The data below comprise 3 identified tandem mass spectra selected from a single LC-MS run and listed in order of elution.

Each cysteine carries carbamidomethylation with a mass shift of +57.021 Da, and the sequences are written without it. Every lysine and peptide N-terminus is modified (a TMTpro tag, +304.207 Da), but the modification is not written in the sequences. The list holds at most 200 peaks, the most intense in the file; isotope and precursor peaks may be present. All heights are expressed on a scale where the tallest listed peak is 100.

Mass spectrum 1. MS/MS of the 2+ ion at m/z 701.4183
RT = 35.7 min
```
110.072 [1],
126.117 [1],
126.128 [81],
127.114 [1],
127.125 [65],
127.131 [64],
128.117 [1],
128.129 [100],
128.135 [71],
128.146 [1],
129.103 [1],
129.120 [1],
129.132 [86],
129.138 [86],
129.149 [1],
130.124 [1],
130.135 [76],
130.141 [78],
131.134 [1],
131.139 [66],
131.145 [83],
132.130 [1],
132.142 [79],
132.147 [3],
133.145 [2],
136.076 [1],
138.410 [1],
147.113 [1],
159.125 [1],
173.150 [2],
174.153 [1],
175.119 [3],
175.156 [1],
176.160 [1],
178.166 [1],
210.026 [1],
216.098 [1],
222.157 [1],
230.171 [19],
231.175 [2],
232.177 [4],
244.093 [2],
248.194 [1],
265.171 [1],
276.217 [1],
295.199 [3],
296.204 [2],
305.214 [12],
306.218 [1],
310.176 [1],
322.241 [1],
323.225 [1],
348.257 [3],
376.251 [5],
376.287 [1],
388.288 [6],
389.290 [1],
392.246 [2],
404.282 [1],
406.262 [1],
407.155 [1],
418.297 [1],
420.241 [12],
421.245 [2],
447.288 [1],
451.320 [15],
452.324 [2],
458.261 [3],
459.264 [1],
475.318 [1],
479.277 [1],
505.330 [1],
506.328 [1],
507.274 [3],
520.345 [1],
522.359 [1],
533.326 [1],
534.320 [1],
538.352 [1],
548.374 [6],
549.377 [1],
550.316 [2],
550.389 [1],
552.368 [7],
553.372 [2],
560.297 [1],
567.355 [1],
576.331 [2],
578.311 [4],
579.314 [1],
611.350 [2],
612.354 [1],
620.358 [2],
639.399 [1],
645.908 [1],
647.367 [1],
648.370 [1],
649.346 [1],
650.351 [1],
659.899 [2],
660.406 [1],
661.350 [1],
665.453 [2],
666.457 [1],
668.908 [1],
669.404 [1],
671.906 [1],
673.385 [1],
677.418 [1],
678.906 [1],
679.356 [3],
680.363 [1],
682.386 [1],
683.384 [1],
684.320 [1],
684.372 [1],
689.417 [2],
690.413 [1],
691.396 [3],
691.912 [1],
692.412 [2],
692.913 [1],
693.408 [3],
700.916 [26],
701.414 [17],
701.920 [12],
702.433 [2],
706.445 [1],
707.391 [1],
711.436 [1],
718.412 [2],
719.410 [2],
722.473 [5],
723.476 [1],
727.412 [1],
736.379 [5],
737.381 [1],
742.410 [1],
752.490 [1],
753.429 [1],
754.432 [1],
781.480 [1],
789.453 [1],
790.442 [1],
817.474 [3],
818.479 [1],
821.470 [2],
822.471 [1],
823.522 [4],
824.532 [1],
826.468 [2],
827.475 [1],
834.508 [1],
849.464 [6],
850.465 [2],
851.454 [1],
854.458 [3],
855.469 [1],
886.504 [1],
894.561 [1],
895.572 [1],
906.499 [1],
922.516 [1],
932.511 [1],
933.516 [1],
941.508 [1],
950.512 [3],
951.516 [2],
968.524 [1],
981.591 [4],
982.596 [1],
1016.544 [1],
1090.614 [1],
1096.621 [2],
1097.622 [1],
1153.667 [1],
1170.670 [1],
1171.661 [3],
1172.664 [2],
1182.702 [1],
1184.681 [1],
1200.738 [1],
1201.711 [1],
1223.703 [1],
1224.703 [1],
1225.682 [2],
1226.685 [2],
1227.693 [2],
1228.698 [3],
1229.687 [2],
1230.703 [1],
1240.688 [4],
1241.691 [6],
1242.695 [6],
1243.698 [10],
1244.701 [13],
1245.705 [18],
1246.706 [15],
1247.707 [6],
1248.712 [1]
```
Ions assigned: y1 +K (451.32) | y2 +T (552.37) | y3 +L (665.45) | y4 +G (722.47) | y5 +T (823.52) | y6 +A (894.56) | y7 +S (981.59) | b1 +D (420.24) | b2 +S (507.27) | b3 +A (578.31) | b4 +T (679.36) | b5 +G (736.38) | b6 +L (849.46) | b7 +T (950.51) | b3-H2O (560.30) | b4-H2O (661.35) | a1 (392.25) | a2 (479.28) | a3 (550.32) | a6 (821.47) | a7 (922.52) | precursor-H2O²⁺ (691.91) | precursor²⁺ (700.92) | cleaved tag (305.21) | reporter (126.12) | reporter (126.13) | reporter (127.13) | reporter (127.13) | reporter (128.13) | reporter (128.14) | reporter (129.13) | reporter (129.14) | reporter (130.14) | reporter (130.14) | reporter (131.13) | reporter (131.14) | reporter (131.15) | reporter (132.14) | reporter (132.15) | reporter (133.15) | cleaved tag iso1 (306.22) | b1 iso1 (421.25) | y1 iso1 (452.32) | y2 iso1 (553.37) | b3 iso1 (579.31) | y3 iso1 (666.46) | b4 iso1 (680.36) | precursor-H2O²⁺ iso1 (692.41) | precursor-H2O²⁺ iso2 (692.91) | precursor²⁺ iso1 (701.41) | precursor²⁺ iso2 (701.92) | y4 iso1 (723.48) | b5 iso1 (737.38) | a6 iso1 (822.47) | y5 iso1 (824.53) | b6 iso1 (850.47) | y6 iso1 (895.57) | b7 iso1 (951.52) | y7 iso1 (982.60)
Possible identities:
* DSATGLTK selected as M+1, very high, 99%
Mods: only the fixed ones
Measured neutral mass: 1400.822 Da (M+1 peak)
Order not fixed by the main ion series: none

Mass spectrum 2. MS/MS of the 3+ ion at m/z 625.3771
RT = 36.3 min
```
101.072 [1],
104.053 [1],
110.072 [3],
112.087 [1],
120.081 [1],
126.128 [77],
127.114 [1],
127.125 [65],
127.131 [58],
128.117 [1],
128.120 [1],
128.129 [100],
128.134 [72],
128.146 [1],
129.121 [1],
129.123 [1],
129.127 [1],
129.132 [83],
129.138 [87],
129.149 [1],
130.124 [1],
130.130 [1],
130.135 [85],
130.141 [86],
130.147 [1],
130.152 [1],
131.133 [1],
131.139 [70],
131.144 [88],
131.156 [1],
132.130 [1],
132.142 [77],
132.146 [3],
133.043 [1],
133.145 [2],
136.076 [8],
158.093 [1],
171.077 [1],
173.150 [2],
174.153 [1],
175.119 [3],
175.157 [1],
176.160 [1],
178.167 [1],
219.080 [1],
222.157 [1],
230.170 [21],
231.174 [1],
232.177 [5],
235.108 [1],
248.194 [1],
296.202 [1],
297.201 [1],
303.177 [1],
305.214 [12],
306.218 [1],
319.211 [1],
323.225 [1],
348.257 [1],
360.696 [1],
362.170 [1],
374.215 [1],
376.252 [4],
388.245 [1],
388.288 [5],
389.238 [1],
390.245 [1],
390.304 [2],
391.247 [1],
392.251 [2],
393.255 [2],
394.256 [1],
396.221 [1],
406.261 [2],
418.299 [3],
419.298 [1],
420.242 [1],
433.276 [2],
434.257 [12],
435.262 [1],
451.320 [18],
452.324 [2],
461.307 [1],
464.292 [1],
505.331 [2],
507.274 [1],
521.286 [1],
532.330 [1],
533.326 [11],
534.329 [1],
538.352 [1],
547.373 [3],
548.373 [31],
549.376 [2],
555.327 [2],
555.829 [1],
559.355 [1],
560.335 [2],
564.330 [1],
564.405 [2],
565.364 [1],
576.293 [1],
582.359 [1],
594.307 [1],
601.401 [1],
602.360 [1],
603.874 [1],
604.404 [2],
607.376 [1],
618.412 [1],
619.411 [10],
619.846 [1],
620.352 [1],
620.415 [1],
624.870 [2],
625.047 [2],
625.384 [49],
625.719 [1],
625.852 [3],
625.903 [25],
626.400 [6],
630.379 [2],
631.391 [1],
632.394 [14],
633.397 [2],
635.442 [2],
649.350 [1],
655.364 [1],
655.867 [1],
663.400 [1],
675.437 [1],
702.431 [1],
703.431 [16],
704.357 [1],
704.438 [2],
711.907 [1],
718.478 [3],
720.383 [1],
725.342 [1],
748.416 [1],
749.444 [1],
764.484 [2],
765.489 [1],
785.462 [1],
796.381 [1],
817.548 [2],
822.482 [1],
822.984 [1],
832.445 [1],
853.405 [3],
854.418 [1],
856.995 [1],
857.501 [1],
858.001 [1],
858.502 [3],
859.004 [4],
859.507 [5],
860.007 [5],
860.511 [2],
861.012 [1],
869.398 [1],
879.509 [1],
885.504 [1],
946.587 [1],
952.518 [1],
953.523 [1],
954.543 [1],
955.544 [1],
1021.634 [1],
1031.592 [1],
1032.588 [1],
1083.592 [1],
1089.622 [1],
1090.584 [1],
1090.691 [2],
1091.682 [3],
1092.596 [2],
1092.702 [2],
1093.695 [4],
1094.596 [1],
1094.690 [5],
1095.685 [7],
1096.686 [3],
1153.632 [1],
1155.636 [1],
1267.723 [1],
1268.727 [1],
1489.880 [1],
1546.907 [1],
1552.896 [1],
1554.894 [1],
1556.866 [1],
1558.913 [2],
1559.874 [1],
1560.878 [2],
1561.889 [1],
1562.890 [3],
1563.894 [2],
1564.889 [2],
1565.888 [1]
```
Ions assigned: y1 +K (451.32) | y2 +L (564.41) | y3 +A (635.44) | y4 +E (764.48) | y5 +D (879.51) | y8²⁺ +GKE (749.44) | b1 +A (376.25) | b2 +G (433.28) | b5²⁺ +KED (555.33) | b6²⁺ +E (619.85) | b7²⁺ +A (655.36) | b8²⁺ +L (711.91) | y2-NH3 (547.37) | y3-NH3 (618.41) | a1 (348.26) | precursor³⁺ (625.05) | cleaved tag (305.21) | reporter (126.13) | reporter (127.13) | reporter (127.13) | reporter (128.13) | reporter (128.13) | reporter (129.13) | reporter (129.13) | reporter (129.14) | reporter (130.13) | reporter (130.14) | reporter (130.14) | reporter (130.15) | reporter (131.13) | reporter (131.14) | reporter (131.14) | reporter (132.14) | reporter (132.15) | reporter (133.15) | cleaved tag iso1 (306.22) | y1 iso1 (452.32) | y2-NH3 iso1 (548.37) | y2-NH3 iso2 (549.38) | b5²⁺ iso1 (555.83) | y3-NH3 iso1 (619.41) | b6²⁺ iso1 (620.35) | y3-NH3 iso2 (620.42) | precursor³⁺ iso1 (625.38) | precursor³⁺ iso2 (625.72) | b7²⁺ iso1 (655.87) | y4 iso1 (765.49)
Possible identities:
* AGKEDEALK selected as M+1, high, 90%
Mods: only the fixed ones
Measured neutral mass: 1873.109 Da (M+1 peak)
Order not fixed by the main ion series: K3-E4

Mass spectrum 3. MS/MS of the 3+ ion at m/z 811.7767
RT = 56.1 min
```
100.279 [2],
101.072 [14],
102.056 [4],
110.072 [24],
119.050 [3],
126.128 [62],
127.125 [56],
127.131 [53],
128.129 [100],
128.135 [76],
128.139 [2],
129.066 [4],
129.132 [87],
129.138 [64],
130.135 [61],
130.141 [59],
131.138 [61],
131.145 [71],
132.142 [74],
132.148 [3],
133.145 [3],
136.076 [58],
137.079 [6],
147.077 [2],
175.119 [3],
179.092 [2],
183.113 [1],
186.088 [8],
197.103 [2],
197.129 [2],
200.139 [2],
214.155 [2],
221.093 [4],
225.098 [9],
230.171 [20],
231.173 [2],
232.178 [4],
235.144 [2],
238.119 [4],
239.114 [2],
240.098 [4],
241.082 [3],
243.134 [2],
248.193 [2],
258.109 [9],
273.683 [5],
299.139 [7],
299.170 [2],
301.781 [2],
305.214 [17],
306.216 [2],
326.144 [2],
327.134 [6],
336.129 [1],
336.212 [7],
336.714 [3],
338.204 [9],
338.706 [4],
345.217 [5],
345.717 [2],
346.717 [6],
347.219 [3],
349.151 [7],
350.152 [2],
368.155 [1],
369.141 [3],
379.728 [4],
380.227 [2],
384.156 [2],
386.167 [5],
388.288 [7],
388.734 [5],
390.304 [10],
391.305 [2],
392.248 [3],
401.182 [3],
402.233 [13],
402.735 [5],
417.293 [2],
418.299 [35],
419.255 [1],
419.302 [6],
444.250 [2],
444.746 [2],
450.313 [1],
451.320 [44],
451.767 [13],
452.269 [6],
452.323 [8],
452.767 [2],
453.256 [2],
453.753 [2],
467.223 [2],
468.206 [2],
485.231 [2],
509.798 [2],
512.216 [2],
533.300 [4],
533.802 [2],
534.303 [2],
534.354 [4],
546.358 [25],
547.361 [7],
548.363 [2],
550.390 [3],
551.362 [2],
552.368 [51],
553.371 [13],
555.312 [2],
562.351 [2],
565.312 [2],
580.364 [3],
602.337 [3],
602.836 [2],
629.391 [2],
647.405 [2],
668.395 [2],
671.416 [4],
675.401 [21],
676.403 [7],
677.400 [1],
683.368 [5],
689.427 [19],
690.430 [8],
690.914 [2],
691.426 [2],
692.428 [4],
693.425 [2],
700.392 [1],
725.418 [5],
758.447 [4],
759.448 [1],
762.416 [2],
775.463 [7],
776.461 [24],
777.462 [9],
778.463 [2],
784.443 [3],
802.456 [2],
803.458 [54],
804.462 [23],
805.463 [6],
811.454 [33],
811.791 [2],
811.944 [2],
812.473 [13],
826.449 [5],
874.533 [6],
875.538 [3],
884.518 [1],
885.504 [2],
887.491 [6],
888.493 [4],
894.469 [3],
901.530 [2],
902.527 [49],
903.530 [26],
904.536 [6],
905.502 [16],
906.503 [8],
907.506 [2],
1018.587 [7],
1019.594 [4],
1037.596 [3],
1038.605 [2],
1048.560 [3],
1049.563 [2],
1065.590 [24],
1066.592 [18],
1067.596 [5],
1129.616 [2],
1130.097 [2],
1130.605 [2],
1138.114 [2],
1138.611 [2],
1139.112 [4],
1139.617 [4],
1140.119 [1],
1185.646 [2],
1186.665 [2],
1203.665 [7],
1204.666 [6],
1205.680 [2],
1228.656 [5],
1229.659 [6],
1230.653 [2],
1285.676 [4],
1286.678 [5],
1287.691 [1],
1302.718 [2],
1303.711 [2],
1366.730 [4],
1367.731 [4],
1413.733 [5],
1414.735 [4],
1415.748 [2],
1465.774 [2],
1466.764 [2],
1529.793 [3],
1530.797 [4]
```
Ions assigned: y1 +K (451.32) | y2 +T (552.37) | y3 +H (689.43) | y3²⁺ (345.22) | y4 +S (776.46) | y4²⁺ (388.73) | y5 +E (905.50) | y5²⁺ (453.26) | y6 +I (1018.59) | y6²⁺ (509.80) | y8 +GQ (1203.67) | y8²⁺ (602.34) | y9 +Y (1366.73) | y10 +Y (1529.79) | b1 +I (418.30) | b2 +Q (546.36) | b3 +E (675.40) | b4 +Q (803.46) | b5 +V (902.53) | b6 +Y (1065.59) | b7 +Y (1228.66) | b8 +G (1285.68) | b9 +Q (1413.73) | y2-H2O (534.35) | y3-H2O (671.42) | y3-H2O²⁺ (336.21) | y4-H2O (758.45) | y4-H2O²⁺ (379.73) | y5-H2O (887.49) | y5-H2O²⁺ (444.25) | y5-NH3²⁺ (444.75) | y7-NH3 (1129.62) | y7-NH3²⁺ (565.31) | y8-H2O (1185.65) | b5-H2O (884.52) | b5-NH3 (885.50) | b6-NH3 (1048.56) | a1 (390.30) | a3 (647.41) | a4 (775.46) | a5 (874.53) | a6 (1037.60) | int. GQ (186.09) | int. SH-CO (197.10) | int. YG (221.09) | int. SH (225.10) | int. HT (239.11) | int. QE-H2O (240.10) | int. IE (243.13) | int. QE (258.11) | int. YY-CO (299.14) | int. GQI (299.17) | int. SHT (326.14) | int. YY (327.13) | int. YGQ (349.15) | int. QEQ-H2O (368.16) | int. YYG (384.16) | int. QEQ (386.17) | int. IESH (467.22) | int. YYGQ (512.22) | immonium Q (101.07) | immonium E (102.06) | immonium H (110.07) | immonium Y (136.08) | cleaved tag (305.21) | reporter (126.13) | reporter (127.13) | reporter (127.13) | reporter (128.13) | reporter (128.14) | reporter (128.14) | reporter (129.13) | reporter (129.14) | reporter (130.14) | reporter (130.14) | reporter (131.14) | reporter (131.15) | reporter (132.14) | reporter (132.15) | reporter (133.15) | immonium Y iso1 (137.08) | cleaved tag iso1 (306.22) | y3-H2O²⁺ iso1 (336.71) | y3²⁺ iso1 (345.72) | int. YGQ iso1 (350.15) | y4-H2O²⁺ iso1 (380.23) | a1 iso1 (391.31) | b1 iso1 (419.30) | y1 iso1 (452.32) | b2 iso1 (547.36) | b2 iso2 (548.36) | y2 iso1 (553.37) | y8²⁺ iso1 (602.84) | b3 iso1 (676.40) | b3 iso2 (677.40) | y3 iso1 (690.43) | y4-H2O iso1 (759.45) | y4 iso1 (777.46) | y4 iso2 (778.46) | b4 iso1 (804.46) | b4 iso2 (805.46) | a5 iso1 (875.54) | y5-H2O iso1 (888.49) | b5 iso1 (903.53) | b5 iso2 (904.54) | y5 iso1 (906.50) | y5 iso2 (907.51) | y6 iso1 (1019.59) | a6 iso1 (1038.61) | b6-NH3 iso1 (1049.56) | b6 iso1 (1066.59) | b6 iso2 (1067.60) | y8 iso1 (1204.67) | b7 iso1 (1229.66) | b7 iso2 (1230.65) | b8 iso1 (1286.68) | b8 iso2 (1287.69) | y9 iso1 (1367.73) | b9 iso1 (1414.74) | b9 iso2 (1415.75) | y10 iso1 (1530.80)
Possible identities:
* IQEQVYYGQIESHTK selected as M+2, very high, 99%
Mods: only the fixed ones
Measured neutral mass: 2432.308 Da (M+2 peak)
Order not fixed by the main ion series: none

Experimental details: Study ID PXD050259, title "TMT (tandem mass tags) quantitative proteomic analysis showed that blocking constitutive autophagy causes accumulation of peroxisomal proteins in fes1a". The sample under study is from Arabidopsis thaliana. Sample conditions: material: seedlings; medium: MS solid medium. Proteins were subjected to digestion with trypsin. Note that the data were acquired on Q Exactive HF with HCD fragmentation.